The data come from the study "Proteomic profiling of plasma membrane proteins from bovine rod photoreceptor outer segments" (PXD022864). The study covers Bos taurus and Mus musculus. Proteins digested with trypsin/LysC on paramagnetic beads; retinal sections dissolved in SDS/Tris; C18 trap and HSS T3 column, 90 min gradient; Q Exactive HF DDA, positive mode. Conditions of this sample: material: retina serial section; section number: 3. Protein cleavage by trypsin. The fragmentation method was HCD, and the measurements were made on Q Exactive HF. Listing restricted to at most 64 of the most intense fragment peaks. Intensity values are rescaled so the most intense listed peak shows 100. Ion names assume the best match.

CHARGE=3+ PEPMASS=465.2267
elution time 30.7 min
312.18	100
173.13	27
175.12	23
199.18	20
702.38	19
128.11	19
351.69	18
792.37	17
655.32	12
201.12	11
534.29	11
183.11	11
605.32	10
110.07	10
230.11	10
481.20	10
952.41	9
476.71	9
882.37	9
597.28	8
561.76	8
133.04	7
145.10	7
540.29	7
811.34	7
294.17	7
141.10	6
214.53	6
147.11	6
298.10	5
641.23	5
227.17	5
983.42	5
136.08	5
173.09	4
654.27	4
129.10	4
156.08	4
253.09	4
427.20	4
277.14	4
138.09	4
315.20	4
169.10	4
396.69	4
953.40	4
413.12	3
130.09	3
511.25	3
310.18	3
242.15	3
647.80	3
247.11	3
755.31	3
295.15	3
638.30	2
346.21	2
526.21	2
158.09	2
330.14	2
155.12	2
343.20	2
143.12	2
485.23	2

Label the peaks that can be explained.
y1 +R (175.12), y2 +H (312.18), y3 +D (427.20), y4 +I (540.29), y5 +D (655.32), y6 +H (792.37), y6++ (396.69), y7 +C(cam) (952.41), y7++ (476.71), y9++ +GL (561.76), y10++ +A (597.28), y11++ +T (647.80), b2 +VT (201.12), y1-NH3 (158.09), y2-H2O (294.17), y2-NH3 (295.15), b2-H2O (183.11), a2 (173.13), internal TA-CO (145.10), internal TA (173.09), internal TAG (230.11), internal AGL (242.15), internal HD (253.09), internal C(cam)H (298.10), internal TAGL (343.20), internal C(cam)HD (413.12), internal HDID (481.20), internal LC(cam)HD (526.21), immonium H (110.07), immonium C(cam) (133.04)

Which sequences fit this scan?
VTAGLC(cam)HDIDHR (firm, 99%)

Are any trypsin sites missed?
The peptide contains none.

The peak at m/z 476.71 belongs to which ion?
The signal at m/z 476.71 is annotated y7++: the last 7 residues (CHDIDHR), charge 2+.